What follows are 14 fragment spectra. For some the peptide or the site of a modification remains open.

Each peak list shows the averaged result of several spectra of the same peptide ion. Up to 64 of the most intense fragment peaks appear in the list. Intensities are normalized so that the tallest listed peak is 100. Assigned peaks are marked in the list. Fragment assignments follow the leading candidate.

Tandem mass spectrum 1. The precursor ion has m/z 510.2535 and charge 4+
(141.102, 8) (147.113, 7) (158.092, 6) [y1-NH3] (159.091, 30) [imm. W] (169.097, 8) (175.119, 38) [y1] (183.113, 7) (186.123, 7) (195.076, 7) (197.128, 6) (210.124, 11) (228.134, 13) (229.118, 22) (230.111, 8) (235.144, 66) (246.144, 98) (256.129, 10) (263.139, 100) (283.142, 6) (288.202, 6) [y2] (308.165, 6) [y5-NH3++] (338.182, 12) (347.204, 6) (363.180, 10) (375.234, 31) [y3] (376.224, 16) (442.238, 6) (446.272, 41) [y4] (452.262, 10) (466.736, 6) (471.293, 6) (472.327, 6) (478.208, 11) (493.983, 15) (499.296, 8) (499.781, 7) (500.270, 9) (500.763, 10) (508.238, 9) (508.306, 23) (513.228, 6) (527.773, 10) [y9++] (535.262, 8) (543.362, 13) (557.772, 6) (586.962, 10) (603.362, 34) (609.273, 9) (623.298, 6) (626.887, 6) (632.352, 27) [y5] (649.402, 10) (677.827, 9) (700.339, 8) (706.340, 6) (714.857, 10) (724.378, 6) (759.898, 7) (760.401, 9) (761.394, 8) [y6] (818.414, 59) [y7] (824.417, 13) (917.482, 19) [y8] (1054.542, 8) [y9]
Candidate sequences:
- MSTQEAKAHHVGEWASLR	99%

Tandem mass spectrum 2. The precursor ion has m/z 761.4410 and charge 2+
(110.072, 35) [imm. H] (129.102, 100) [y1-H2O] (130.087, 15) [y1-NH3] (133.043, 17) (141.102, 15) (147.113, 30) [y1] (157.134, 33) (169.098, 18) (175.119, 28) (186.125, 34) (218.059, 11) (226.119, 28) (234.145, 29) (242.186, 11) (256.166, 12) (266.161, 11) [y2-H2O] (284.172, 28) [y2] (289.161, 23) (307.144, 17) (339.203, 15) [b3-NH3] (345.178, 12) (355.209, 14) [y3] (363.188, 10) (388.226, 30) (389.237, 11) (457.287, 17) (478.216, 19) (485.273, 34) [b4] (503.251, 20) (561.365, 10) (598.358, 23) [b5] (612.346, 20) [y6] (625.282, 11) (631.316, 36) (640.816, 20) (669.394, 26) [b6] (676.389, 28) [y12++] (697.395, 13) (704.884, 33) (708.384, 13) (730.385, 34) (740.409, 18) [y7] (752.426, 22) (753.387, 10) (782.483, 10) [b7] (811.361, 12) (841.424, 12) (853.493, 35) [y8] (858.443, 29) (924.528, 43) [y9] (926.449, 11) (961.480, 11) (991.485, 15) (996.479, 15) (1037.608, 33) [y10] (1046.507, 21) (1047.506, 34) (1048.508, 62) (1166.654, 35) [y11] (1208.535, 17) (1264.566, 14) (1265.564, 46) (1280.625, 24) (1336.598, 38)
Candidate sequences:
- LGK[+57.0215]ELALQSGLAHK	80%
- [+57.0215]-LGKELALQSGLAHK	15%
Same sequence; the site is what is uncertain.

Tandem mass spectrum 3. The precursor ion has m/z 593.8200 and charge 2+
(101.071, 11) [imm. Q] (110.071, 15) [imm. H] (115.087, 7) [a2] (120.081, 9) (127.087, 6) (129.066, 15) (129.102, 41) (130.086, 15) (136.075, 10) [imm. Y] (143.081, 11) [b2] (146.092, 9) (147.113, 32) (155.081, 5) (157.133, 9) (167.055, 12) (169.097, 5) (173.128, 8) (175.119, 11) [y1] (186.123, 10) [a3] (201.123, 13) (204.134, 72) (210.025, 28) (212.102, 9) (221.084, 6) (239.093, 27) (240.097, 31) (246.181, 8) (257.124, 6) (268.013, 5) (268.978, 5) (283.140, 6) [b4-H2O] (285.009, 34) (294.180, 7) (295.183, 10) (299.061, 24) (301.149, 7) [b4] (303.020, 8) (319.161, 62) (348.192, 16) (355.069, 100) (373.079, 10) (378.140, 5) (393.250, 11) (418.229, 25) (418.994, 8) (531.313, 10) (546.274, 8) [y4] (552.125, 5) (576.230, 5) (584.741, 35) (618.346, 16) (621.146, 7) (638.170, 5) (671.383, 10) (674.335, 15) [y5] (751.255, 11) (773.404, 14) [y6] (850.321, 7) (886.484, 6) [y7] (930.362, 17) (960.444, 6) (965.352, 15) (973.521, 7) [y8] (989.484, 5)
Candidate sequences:
- AAASLVQAHYR	90%

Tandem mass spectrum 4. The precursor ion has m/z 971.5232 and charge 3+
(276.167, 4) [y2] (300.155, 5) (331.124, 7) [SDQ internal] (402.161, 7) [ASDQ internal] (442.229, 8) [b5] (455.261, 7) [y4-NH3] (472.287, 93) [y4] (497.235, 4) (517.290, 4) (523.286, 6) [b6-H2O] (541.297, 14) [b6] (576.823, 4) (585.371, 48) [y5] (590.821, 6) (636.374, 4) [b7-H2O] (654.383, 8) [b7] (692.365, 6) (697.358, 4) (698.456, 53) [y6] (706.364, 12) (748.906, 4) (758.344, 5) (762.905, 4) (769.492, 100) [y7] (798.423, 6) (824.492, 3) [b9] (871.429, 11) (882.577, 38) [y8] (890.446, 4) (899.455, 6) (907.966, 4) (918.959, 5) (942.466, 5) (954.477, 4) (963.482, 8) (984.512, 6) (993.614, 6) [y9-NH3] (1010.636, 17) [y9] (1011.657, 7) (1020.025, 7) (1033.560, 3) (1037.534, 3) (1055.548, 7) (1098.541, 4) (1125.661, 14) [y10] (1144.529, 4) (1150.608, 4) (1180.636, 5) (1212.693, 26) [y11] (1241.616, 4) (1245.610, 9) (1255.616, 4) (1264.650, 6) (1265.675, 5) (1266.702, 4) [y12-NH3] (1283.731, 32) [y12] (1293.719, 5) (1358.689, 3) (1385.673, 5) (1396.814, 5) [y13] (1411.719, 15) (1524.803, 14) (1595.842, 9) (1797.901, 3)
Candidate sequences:
- SGSPLVIGLGM[+57.0215]GENFIASDQLALLPVTR	85%
- SGSPLVIGLGMGE[+57.0215]NFIASDQLALLPVTR	15%
Same sequence; the site is what is uncertain.

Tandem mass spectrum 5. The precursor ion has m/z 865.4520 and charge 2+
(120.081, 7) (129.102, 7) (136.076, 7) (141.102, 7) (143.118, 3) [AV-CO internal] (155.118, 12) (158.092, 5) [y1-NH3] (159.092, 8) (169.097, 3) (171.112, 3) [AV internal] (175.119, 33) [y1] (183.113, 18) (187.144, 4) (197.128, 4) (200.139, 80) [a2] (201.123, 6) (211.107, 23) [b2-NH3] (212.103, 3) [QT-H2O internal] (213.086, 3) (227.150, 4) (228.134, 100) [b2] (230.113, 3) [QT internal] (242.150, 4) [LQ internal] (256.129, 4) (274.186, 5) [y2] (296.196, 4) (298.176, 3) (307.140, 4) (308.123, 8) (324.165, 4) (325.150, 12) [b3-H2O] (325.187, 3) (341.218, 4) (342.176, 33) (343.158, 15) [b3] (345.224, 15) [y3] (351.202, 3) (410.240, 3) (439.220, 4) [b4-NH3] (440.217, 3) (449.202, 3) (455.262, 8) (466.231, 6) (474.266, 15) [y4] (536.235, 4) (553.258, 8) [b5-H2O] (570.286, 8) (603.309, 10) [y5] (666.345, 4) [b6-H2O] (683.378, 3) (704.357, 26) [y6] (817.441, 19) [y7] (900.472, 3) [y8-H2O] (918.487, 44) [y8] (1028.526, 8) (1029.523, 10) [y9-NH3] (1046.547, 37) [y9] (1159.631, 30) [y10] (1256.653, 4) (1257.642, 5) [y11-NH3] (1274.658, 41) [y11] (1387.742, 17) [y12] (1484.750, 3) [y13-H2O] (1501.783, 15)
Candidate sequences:
- NLN[+0.9840]LDLQTLTEEAVR	85%
- N[+0.9840]LNLDLQTLTEEAVR	15%
Same sequence; the site is what is uncertain.

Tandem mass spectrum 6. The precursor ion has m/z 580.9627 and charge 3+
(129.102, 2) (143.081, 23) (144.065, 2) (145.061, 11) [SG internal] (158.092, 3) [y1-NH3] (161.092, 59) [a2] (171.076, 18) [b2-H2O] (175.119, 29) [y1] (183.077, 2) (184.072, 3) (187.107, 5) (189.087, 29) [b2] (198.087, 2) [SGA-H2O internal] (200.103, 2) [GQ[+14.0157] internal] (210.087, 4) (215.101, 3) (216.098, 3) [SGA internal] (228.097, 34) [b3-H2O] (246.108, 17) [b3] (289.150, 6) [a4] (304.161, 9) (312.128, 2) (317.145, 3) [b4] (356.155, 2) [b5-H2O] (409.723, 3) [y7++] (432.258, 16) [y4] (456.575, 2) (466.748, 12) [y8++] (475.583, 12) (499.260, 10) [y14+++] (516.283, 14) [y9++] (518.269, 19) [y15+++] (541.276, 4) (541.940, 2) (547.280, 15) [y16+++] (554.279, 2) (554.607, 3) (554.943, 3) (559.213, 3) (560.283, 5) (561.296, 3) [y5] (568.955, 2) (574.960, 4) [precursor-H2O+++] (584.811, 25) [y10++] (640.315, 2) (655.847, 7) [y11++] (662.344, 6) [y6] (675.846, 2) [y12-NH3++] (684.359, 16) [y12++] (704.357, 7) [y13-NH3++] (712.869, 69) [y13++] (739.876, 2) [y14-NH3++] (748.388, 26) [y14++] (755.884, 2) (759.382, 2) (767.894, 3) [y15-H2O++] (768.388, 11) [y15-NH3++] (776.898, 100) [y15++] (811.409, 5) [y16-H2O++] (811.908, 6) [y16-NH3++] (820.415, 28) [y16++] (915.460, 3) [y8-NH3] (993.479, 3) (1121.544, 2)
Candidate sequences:
- TSGAGGQ[+14.0157]HVNRTESAVR	99%

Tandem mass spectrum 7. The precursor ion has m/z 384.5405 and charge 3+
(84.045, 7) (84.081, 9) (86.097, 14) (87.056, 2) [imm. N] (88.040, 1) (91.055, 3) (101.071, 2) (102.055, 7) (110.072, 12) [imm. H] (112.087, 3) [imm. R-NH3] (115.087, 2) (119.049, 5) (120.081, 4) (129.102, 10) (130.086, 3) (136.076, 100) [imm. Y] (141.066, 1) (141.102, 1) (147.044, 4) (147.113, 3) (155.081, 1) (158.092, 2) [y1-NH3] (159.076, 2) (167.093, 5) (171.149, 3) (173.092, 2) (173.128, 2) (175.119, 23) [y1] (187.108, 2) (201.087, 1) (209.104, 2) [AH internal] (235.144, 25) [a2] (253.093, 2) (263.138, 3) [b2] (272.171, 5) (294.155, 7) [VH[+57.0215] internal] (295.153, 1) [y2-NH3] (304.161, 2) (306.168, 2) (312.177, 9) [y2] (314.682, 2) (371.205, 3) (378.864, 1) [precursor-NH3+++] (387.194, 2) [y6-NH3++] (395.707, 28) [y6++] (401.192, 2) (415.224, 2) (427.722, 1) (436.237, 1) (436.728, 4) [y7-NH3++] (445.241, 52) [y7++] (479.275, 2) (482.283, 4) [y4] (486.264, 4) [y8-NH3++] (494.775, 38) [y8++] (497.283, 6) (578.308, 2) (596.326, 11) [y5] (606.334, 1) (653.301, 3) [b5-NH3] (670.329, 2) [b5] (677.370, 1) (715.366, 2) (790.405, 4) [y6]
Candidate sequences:
- YVVH[+57.0215]NVAHR	99%

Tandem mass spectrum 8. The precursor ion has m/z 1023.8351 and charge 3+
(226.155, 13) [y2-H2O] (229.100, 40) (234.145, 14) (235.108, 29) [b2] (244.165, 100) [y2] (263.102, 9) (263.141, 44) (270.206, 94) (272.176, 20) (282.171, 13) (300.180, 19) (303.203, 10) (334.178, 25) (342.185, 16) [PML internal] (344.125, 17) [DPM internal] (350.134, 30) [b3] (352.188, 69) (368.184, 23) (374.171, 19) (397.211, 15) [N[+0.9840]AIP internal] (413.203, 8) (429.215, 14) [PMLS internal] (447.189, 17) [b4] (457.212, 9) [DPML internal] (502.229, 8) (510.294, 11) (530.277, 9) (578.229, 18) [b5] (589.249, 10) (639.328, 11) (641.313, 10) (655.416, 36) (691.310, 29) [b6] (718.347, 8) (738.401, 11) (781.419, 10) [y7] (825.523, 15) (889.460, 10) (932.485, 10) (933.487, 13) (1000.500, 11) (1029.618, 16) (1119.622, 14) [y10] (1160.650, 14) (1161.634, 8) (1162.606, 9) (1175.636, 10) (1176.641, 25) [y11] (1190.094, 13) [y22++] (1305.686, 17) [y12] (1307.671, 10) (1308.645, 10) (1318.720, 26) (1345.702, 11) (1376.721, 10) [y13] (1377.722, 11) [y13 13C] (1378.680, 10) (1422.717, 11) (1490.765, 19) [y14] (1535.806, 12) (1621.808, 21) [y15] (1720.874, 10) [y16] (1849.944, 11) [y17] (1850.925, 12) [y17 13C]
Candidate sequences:
- SFDPMLSETLVEVMNAEGPQLHTN[+0.9840]AIPK	60%
- SFDPMISETLVEVMNAEGPQLHTN[+0.9840]AIPK	30%
- SFDPMLSETLVEVMNAEGPQ[+0.9840]LHTNAIPK	10%

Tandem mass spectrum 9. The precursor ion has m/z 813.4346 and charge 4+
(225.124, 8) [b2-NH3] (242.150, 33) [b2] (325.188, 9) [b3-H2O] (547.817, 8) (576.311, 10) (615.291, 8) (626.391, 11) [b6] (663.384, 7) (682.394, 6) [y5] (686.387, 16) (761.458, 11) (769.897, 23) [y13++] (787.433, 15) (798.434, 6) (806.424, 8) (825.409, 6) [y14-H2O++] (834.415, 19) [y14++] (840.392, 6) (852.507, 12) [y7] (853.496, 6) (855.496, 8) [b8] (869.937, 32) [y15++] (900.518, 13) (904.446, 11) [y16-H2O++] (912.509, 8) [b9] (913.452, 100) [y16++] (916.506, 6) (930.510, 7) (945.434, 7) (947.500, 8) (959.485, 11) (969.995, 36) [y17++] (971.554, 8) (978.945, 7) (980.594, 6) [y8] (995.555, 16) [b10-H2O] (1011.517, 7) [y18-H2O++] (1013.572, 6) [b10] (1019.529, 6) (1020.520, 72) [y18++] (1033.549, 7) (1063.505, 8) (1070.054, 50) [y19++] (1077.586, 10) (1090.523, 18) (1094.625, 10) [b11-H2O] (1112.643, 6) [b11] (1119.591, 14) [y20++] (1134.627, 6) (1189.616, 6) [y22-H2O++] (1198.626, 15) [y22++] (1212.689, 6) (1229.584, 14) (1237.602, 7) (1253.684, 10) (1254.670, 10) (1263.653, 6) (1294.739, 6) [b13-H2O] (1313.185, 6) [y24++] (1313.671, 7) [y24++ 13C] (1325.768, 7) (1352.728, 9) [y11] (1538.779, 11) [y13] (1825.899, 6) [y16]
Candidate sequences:
- LQTLGLTQGTVVTISAEGEDEQKAVEH[+57.0215]LVK	80%
- LQTLGLTQGTVVTISAEGEDEQKAVE[+57.0215]HLVK	15%
Same sequence; the site is what is uncertain.

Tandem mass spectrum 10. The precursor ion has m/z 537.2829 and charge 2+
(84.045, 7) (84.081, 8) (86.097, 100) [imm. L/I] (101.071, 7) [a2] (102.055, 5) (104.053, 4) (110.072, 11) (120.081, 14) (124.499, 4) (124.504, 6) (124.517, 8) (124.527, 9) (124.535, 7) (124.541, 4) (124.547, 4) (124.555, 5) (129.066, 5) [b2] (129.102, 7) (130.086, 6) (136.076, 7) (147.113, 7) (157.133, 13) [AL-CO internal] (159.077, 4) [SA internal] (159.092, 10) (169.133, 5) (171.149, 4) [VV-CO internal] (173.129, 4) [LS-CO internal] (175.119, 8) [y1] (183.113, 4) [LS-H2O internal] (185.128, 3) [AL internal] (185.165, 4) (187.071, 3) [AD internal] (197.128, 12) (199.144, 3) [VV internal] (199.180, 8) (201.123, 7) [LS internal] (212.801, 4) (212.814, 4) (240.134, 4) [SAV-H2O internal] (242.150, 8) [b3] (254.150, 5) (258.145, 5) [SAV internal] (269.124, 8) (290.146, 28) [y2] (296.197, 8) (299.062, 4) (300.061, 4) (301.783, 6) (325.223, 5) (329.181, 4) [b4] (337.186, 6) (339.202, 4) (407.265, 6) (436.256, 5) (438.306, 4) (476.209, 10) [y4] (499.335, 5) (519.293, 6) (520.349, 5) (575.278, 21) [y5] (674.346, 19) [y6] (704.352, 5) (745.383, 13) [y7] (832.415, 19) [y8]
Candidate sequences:
- GALSAVVADS[+27.9949]R	99%

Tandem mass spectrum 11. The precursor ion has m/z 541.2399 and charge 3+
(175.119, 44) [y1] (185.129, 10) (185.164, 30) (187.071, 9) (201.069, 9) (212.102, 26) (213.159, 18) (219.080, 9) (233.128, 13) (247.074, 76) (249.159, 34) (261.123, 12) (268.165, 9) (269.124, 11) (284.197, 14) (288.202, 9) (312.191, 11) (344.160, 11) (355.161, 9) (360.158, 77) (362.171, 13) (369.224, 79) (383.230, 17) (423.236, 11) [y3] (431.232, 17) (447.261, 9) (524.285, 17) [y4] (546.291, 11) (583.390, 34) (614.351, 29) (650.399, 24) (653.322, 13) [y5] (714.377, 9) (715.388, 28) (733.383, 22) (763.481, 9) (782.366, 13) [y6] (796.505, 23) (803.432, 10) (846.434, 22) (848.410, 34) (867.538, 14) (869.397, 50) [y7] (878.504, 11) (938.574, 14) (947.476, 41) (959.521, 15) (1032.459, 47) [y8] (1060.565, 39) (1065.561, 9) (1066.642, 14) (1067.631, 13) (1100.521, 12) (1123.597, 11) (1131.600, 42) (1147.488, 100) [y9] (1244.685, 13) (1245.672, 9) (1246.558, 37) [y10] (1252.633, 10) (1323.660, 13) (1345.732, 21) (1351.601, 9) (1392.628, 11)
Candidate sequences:
- M[+15.9949]DLVDYSEETFTR	99%

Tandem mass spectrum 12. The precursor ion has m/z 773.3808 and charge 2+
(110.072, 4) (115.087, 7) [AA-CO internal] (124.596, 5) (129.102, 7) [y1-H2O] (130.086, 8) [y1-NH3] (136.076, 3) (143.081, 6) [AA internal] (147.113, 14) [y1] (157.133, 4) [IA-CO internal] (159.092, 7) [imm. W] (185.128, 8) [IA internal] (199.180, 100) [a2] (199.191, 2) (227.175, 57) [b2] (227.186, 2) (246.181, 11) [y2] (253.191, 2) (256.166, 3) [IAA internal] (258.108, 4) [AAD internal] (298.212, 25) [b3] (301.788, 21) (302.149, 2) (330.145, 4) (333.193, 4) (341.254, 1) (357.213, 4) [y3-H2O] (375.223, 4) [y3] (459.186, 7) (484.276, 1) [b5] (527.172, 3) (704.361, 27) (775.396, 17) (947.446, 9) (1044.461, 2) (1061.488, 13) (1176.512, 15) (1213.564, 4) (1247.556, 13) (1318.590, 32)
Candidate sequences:
- IIAADNGDAW[+44.9851]VEVK	90%

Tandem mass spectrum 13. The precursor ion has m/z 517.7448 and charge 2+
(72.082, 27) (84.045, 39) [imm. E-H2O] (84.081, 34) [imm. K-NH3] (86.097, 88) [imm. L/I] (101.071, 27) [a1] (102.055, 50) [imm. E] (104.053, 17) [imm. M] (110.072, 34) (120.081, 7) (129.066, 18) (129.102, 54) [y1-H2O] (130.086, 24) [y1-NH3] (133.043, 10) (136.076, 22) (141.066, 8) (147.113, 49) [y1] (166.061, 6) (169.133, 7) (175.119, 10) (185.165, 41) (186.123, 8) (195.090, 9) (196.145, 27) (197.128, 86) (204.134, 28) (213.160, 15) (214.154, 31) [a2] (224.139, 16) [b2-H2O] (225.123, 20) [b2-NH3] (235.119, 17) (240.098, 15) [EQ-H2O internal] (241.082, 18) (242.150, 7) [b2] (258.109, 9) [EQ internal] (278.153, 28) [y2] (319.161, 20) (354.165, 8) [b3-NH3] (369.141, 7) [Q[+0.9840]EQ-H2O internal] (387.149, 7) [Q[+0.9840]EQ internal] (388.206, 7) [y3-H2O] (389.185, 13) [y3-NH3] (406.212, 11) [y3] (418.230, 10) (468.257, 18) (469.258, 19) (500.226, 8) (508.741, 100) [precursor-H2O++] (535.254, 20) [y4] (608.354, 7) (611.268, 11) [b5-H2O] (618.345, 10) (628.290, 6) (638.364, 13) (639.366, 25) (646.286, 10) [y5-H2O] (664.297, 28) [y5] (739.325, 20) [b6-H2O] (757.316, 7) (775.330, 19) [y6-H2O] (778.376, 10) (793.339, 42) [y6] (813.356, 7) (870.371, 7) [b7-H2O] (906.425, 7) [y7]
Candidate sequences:
- QLEQ[+0.9840]EQMK	99%

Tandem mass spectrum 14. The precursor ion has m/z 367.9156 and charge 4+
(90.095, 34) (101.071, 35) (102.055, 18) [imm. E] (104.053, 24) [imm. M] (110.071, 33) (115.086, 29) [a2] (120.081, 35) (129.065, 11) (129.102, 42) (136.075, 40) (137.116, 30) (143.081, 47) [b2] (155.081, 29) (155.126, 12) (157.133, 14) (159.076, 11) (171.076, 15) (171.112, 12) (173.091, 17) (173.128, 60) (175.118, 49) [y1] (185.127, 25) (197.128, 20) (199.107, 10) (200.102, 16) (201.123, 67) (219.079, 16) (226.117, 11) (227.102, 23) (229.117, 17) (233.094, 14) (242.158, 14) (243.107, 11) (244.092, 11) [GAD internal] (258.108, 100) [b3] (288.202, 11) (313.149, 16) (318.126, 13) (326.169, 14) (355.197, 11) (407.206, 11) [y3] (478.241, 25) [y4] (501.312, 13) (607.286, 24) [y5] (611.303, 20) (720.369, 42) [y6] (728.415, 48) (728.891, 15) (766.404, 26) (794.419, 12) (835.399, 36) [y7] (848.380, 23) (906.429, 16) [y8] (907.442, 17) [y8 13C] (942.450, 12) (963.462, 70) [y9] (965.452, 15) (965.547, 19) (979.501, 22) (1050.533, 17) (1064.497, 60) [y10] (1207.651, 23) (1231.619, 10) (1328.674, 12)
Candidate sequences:
- AADM[+15.9949]TGADIEAMTR	99%

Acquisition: The sample originates from Escherichia coli. The peptide ions were fragmented by HCD.